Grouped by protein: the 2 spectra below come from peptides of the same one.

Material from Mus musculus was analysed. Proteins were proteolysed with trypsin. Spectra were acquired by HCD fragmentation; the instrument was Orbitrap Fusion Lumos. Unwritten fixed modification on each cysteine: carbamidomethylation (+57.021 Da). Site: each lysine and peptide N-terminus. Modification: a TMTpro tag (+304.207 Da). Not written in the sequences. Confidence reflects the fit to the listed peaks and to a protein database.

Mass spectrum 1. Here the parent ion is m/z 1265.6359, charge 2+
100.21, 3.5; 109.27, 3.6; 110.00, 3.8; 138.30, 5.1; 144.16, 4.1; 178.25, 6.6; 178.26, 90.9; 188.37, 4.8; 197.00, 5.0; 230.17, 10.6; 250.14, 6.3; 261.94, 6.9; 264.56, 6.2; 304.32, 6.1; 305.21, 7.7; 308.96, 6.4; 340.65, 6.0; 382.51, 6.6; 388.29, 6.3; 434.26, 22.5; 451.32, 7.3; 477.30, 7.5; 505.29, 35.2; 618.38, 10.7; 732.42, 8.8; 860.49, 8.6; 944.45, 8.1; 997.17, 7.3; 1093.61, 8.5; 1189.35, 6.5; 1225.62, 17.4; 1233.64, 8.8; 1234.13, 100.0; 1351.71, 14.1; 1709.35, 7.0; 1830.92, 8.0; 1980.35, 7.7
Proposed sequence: EAINQGM[Oxidation]DEELERDEK, very strong, 99%
Explained peaks: intact tag 305.21; b1 434.26; y1 451.32; a2 477.30; b2 505.29; b3 618.38; b4 732.42; b5 860.49; y6 1093.61; precursor-CH4SO^2 1233.64; y8 1351.71

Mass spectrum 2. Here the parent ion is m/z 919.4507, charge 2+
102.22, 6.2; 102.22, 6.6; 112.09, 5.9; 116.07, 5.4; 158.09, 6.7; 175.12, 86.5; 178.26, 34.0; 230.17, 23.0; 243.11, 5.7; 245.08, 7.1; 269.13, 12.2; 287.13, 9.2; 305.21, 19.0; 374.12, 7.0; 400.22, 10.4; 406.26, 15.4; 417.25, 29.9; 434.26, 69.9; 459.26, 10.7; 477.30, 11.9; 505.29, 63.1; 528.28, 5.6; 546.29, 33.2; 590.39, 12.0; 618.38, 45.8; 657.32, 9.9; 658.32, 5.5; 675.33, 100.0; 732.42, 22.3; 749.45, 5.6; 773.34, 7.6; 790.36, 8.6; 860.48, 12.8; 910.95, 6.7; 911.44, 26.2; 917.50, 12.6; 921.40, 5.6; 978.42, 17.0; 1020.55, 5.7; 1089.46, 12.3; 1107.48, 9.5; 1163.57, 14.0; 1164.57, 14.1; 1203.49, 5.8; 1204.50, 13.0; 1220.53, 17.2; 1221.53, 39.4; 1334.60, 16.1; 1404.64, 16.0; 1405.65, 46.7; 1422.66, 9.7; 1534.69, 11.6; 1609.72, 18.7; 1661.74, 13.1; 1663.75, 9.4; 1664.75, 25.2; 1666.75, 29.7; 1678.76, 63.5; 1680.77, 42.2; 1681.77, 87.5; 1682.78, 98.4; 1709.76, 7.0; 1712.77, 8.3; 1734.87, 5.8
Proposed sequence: EAINQGMDEELER, very strong, 99%
Explained peaks: immonium R-NH3 112.09; y1-NH3 158.09; y1 175.12; internal NQ 243.11; internal DE 245.08; y2-NH3 287.13; intact tag 305.21; internal DEE 374.12; y3-NH3 400.22; a1 406.26; y3 417.25; b1 434.26; a2 477.30; b2 505.29; y4-H2O 528.28; y4 546.29; a3 590.39; b3 618.38; y5-H2O 657.32; y5 675.33; b4 732.42; y6-NH3 773.34; y6 790.36; b5 860.48; precursor-NH3^2 910.95; b6 917.50; y7 921.40; y8 978.42; y9-NH3 1089.46; b8 1163.57; b8 13C 1164.57; y10-NH3 1203.49; y10 1220.53; y12 1404.64

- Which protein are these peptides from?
  Pyruvate dehydrogenase E1 component subunit beta, mitochondrial (Pdhb, Q9D051).

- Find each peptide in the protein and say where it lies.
  EAINQGMDEELER (37-49), EAINQGMDEELERDEK (37-52).

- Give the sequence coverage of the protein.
  Residues covered: 16; residues in the protein: 359; coverage: 4%.